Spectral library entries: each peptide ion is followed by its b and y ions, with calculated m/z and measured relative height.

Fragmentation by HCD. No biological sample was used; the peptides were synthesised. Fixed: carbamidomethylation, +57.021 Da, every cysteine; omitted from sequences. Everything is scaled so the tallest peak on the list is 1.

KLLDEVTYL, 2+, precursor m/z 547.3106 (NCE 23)
  (132.102, 0.610) (y1)
  (295.165, 0.630) (y2)
  (355.270, 0.040) (b3)
  (396.213, 0.110) (y3)
  (400.232, 0.080) (b7^2+)
  (470.297, 0.030) (b4)
  (481.763, 0.050) (b8^2+)
  (599.340, 0.050) (b5)
  (698.408, 0.320) (b6)
  (799.456, 1.000) (b7)
  (962.519, 0.970) (b8)

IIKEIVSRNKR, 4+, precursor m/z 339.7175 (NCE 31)
  (175.119, 0.280) (y1)
  (227.175, 0.010) (b2)
  (303.214, 0.020) (y2)
  (330.699, 0.180) (y5^2+)
  (377.232, 0.080) (y9^3+)
  (380.233, 0.260) (y6^2+)
  (414.926, 0.050) (y10^3+)
  (417.257, 0.020) (y3)
  (436.775, 0.270) (y7^2+)
  (484.313, 0.020) (b4)
  (501.296, 1.000) (y8^2+)
  (565.344, 0.700) (y9^2+)

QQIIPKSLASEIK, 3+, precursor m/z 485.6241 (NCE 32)
  (147.113, 0.240) (y1)
  (257.124, 0.080) (b2)
  (260.197, 0.380) (y2)
  (370.208, 0.060) (b3)
  (389.239, 0.100) (y3)
  (438.263, 0.170) (y8^2+)
  (476.271, 0.170) (y4)
  (483.293, 0.030) (b4)
  (486.790, 1.000) (y9^2+)
  (543.332, 0.160) (y10^2+)
  (547.309, 0.380) (y5)
  (599.874, 0.040) (y11^2+)
  (660.393, 0.190) (y6)
  (747.425, 0.770) (y7)
  (875.520, 0.150) (y8)
  (972.572, 0.220) (y9)

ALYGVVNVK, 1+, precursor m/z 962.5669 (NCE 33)
  (147.113, 0.260) (y1)
  (185.128, 0.100) (b2)
  (246.181, 0.270) (y2)
  (348.192, 0.140) (b3)
  (360.224, 0.730) (y3)
  (405.213, 1.000) (b4)
  (459.293, 0.740) (y4)
  (504.282, 0.650) (b5)
  (603.350, 0.300) (b6)
  (615.382, 0.210) (y6)
  (717.393, 0.260) (b7)
  (778.446, 0.300) (y7)
  (816.461, 0.140) (b8)

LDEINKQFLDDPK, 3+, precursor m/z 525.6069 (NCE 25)
  (147.113, 0.030) (y1)
  (229.118, 0.290) (b2)
  (244.166, 1.000) (y2)
  (358.161, 0.130) (b3)
  (359.193, 0.030) (y3)
  (421.224, 0.020) (b7^2+)
  (471.245, 0.030) (b4)
  (474.219, 0.050) (y4)
  (494.759, 0.030) (b8^2+)
  (495.766, 0.010) (y8^2+)
  (551.301, 0.010) (b9^2+)
  (552.788, 0.070) (y9^2+)
  (585.288, 0.010) (b5)
  (587.304, 0.060) (y5)
  (608.814, 0.020) (b10^2+)
  (609.330, 0.070) (y10^2+)
  (666.328, 0.070) (b11^2+)
  (673.851, 0.210) (y11^2+)
  (713.383, 0.010) (b6)
  (731.365, 0.220) (y12^2+)
  (734.372, 0.040) (y6)
  (841.441, 0.030) (b7)
  (862.430, 0.020) (y7)
  (988.510, 0.030) (b8)

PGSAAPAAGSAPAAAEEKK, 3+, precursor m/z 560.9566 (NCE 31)
  (147.113, 0.080) (y1)
  (155.081, 0.040) (b2)
  (242.114, 0.050) (b3)
  (275.208, 0.090) (y2)
  (313.151, 0.090) (b4)
  (338.187, 0.030) (y6^2+)
  (384.188, 0.330) (b5)
  (404.250, 0.050) (y3)
  (422.232, 1.000) (y8^2+)
  (457.751, 0.070) (y9^2+)
  (481.241, 0.050) (b6)
  (501.267, 0.020) (y10^2+)
  (529.777, 0.040) (y11^2+)
  (533.293, 0.060) (y4)
  (552.278, 0.240) (b7)
  (565.296, 0.040) (y12^2+)
  (600.815, 0.010) (y13^2+)
  (604.330, 0.120) (y5)
  (623.315, 0.120) (b8)
  (649.341, 0.280) (y14^2+)
  (675.367, 0.220) (y6)
  (680.336, 0.110) (b9)
  (684.859, 0.050) (y15^2+)
  (746.404, 0.210) (y7)
  (767.368, 0.130) (b10)
  (792.405, 0.020) (y18^2+)
  (838.405, 0.150) (b11)
  (843.457, 0.870) (y8)
  (914.494, 0.050) (y9)
  (1001.526, 0.040) (y10)
  (1006.495, 0.010) (b13)
  (1058.548, 0.060) (y11)
  (1129.585, 0.040) (y12)
  (1200.622, 0.010) (y13)
  (1297.675, 0.010) (y14)

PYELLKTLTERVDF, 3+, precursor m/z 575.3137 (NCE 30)
  (166.086, 0.270) (y1)
  (261.123, 0.340) (b2)
  (281.113, 0.050) (y2)
  (372.718, 0.020) (b6^2+)
  (390.166, 0.410) (b3)
  (423.242, 0.170) (b7^2+)
  (440.232, 0.020) (y7^2+)
  (479.784, 0.030) (b8^2+)
  (503.250, 0.420) (b4)
  (536.283, 0.080) (y4)
  (554.803, 0.180) (y9^2+)
  (611.346, 0.150) (y10^2+)
  (616.334, 0.250) (b5)
  (665.325, 0.180) (y5)
  (667.888, 0.200) (y11^2+)
  (672.880, 0.030) (b11^2+)
  (722.414, 0.040) (b12^2+)
  (732.409, 0.860) (y12^2+)
  (744.429, 0.100) (b6)
  (766.373, 0.840) (y6)
  (779.927, 0.080) (b13^2+)
  (813.940, 1.000) (y13^2+)
  (845.477, 0.050) (b7)
  (879.457, 0.410) (y7)
  (980.505, 0.560) (y8)
  (1108.600, 0.140) (y9)
  (1221.684, 0.030) (y10)

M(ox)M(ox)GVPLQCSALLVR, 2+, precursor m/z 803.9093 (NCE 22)
  (175.119, 0.040) (y1)
  (274.187, 0.030) (y2)
  (295.078, 0.080) (b2)
  (352.100, 0.060) (b3)
  (387.271, 0.030) (y3)
  (451.168, 0.670) (b4)
  (500.355, 0.010) (y4)
  (578.829, 0.070) (y10^2+)
  (658.425, 0.020) (y6)
  (661.305, 0.020) (b6)
  (789.363, 0.020) (b7)
  (818.455, 0.050) (y7)
  (946.514, 0.050) (y8)
  (1156.651, 1.000) (y10)
  (1220.547, 0.020) (b11)
  (1255.719, 0.020) (y11)
  (1312.741, 0.060) (y12)
  (1333.631, 0.020) (b12)
  (1432.700, 0.020) (b13)

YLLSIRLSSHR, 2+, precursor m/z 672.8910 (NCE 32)
  (175.119, 1.000) (y1)
  (277.155, 0.420) (b2)
  (312.178, 0.090) (y2)
  (390.239, 0.070) (b3)
  (434.759, 0.030) (y7^2+)
  (477.271, 0.050) (b4)
  (486.242, 0.080) (y4)
  (534.817, 0.100) (y9^2+)
  (599.326, 0.140) (y5)
  (746.456, 0.070) (b6)
  (946.572, 0.040) (b8)
  (1033.604, 0.080) (b9)
  (1170.663, 0.590) (b10)

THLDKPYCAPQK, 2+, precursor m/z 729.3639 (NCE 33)
  (147.113, 0.050) (y1)
  (239.114, 1.000) (b2)
  (275.171, 0.040) (y2)
  (352.198, 0.370) (b3)
  (372.224, 0.430) (y3)
  (443.261, 0.100) (y4)
  (467.225, 0.200) (b4)
  (543.755, 0.030) (b9^2+)
  (592.282, 0.030) (b10^2+)
  (595.320, 0.100) (b5)
  (603.292, 0.080) (y5)
  (610.311, 0.040) (y10^2+)
  (656.311, 0.020) (b11^2+)
  (678.840, 0.110) (y11^2+)
  (766.355, 0.030) (y6)
  (863.408, 0.480) (y7)
  (991.503, 0.170) (y8)
  (1015.467, 0.030) (b8)
  (1086.504, 0.150) (b9)
  (1106.530, 0.210) (y9)
  (1219.614, 0.290) (y10)

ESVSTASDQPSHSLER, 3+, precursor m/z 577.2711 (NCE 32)
  (175.119, 0.130) (y1)
  (217.082, 0.250) (b2)
  (304.162, 0.040) (y2)
  (316.150, 0.030) (b3)
  (321.172, 0.050) (y5^2+)
  (364.688, 0.020) (y6^2+)
  (403.182, 0.020) (b4)
  (413.214, 0.270) (y7^2+)
  (417.246, 0.050) (y3)
  (477.244, 0.080) (y8^2+)
  (504.278, 0.190) (y4)
  (534.757, 0.130) (y9^2+)
  (578.273, 0.570) (y10^2+)
  (613.792, 0.730) (y11^2+)
  (641.337, 0.120) (y5)
  (664.315, 0.410) (y12^2+)
  (707.831, 0.690) (y13^2+)
  (728.369, 0.120) (y6)
  (757.366, 0.110) (y14^2+)
  (800.882, 0.030) (y15^2+)
  (825.421, 1.000) (y7)
  (953.480, 0.110) (y8)
  (1068.507, 0.070) (y9)
  (1155.539, 0.090) (y10)
  (1226.576, 0.040) (y11)

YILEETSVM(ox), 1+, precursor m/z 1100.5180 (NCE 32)
  (166.053, 0.770) (y1)
  (265.122, 0.670) (y2)
  (277.155, 1.000) (b2)
  (352.154, 0.180) (y3)
  (390.239, 0.320) (b3)
  (453.201, 0.210) (y4)
  (519.281, 0.320) (b4)
  (582.244, 0.060) (y5)
  (648.324, 0.180) (b5)
  (749.372, 0.050) (b6)

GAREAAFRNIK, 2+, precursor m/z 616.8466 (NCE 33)
  (147.113, 0.800) (y1)
  (285.167, 0.400) (b3)
  (430.230, 0.600) (b8^2+)
  (487.252, 0.800) (b9^2+)
  (543.794, 0.400) (b10^2+)
  (703.352, 1.000) (b7)
  (748.446, 0.400) (y6)
  (819.484, 0.400) (y7)
  (948.526, 0.600) (y8)

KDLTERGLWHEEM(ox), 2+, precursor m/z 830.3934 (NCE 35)
  (166.053, 0.790) (y1)
  (244.129, 0.180) (b2)
  (295.096, 0.120) (y2)
  (357.213, 0.110) (b3)
  (457.259, 0.030) (b8^2+)
  (550.298, 0.040) (b9^2+)
  (561.197, 0.330) (y4)
  (587.304, 0.070) (b5)
  (618.828, 1.000) (b10^2+)
  (683.349, 0.910) (b11^2+)
  (708.832, 0.110) (y11^2+)
  (743.405, 0.180) (b6)
  (747.277, 0.080) (y5)
  (747.870, 0.480) (b12^2+)
  (800.426, 0.100) (b7)
  (913.510, 0.300) (b8)
  (1099.589, 0.750) (b9)
  (1236.648, 0.260) (b10)
  (1365.691, 0.060) (b11)